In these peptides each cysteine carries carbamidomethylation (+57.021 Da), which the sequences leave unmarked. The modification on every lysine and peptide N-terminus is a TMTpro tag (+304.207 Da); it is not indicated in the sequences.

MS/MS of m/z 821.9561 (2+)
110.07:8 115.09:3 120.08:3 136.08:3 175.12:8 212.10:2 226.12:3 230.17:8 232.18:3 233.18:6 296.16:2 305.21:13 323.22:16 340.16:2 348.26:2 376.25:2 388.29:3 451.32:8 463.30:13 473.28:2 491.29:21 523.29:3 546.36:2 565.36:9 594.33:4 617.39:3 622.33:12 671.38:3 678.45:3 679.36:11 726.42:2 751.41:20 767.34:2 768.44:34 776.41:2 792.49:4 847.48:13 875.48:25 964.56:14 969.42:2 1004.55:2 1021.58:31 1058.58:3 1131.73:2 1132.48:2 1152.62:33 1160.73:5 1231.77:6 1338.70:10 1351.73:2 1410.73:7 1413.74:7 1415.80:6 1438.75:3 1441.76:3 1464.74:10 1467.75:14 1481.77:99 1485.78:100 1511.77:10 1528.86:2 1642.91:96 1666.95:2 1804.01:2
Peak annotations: y1+ (175.12), y4+ (473.28), y6+ (671.38), y7+ (768.44), y9+ (964.56), y10+ (1021.58), y11+ (1152.62), b1+ (491.29), b2+ (622.33), b3+ (679.36), b4+ (776.41), b5+ (875.48), y7-NH3+ (751.41), y10-NH3+ (1004.55), a1+ (463.30), a5+ (847.48), prec+ (1642.91), int(PPT) (296.16), int(PPTLN) (523.29), int(PPTLNA) (594.33), whole tag (305.21)
Interpretation: WMGPVPPTLNAR, high
Mods: only the fixed ones | Molecular formula: C69[13C]7H120N18[15N]2O18S | Calculated monoisotopic mass: 1641.8986 Da | Precursor error: -0.6 ppm | Explained intensity: 48% | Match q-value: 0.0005 | From protein: Glutathione S-transferase kappa 1 (Gstk1, P24473) | Protein's organism: Rattus norvegicus | Stretches of unproven order: P7-T8, L9-A11

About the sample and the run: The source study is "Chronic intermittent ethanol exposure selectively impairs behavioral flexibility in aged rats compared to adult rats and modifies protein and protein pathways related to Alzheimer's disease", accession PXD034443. Organism: Rattus norvegicus. The sample: material: hippocampus; time: aged (70 weeks old at start); tmt mix: ethanol gavage and water gavage rats; fraction: 5. Protease for the digest: trypsin. Acquisition instrument: Q Exactive HF.